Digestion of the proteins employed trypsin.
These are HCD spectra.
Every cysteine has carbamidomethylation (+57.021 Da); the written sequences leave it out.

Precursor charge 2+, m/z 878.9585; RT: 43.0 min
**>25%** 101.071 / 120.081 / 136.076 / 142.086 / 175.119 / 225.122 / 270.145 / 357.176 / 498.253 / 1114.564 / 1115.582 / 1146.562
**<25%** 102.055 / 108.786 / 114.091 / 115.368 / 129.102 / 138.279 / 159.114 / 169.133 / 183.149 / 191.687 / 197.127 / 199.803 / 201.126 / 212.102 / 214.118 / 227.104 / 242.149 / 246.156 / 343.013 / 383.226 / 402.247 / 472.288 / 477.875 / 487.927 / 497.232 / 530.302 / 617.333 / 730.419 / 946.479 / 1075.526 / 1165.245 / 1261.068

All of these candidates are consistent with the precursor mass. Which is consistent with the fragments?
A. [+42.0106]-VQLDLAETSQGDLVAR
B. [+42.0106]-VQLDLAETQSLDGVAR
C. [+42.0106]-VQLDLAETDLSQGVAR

Answer: C
b and y ions matched in the spectrum: 9 for A, 10 for B and 13 for C.

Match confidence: confident
Annotated peaks: 270.145 is b2, 357.176 is int. QLD, 101.071 is Q immonium, 498.253 is b4, 1146.562 is y11, 142.086 is b1, 175.119 is y1, 946.479 is y9, 383.226 is b3, 246.156 is y2, 114.091 is a1, 1075.526 is y10, 730.419 is y7, 530.302 is y5, 242.149 is a2, 617.333 is y6, 402.247 is y4, 102.055 is E immonium